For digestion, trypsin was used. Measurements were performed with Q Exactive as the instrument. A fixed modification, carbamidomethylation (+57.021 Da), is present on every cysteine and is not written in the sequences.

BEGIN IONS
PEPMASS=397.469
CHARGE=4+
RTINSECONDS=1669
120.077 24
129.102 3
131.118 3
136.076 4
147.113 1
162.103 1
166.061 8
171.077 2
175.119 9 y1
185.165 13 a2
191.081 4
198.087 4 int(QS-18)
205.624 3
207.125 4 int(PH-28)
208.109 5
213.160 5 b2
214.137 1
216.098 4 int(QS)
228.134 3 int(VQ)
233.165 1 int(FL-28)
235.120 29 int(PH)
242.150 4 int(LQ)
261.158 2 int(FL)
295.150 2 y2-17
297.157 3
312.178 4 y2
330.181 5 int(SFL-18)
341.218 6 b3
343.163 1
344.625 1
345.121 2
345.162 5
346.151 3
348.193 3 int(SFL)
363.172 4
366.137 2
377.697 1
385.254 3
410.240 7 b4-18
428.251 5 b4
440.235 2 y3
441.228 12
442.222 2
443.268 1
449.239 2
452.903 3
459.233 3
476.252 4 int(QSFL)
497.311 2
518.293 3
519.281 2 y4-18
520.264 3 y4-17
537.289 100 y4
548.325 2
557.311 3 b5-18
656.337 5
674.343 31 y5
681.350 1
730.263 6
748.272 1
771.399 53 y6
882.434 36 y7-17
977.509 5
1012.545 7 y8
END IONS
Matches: {"IVQSFLQPHPQHR": 0.99}
PTMs: none
Bonds covered: 10 of 12
Stretches of unproven order: I1-V2, L6-Q7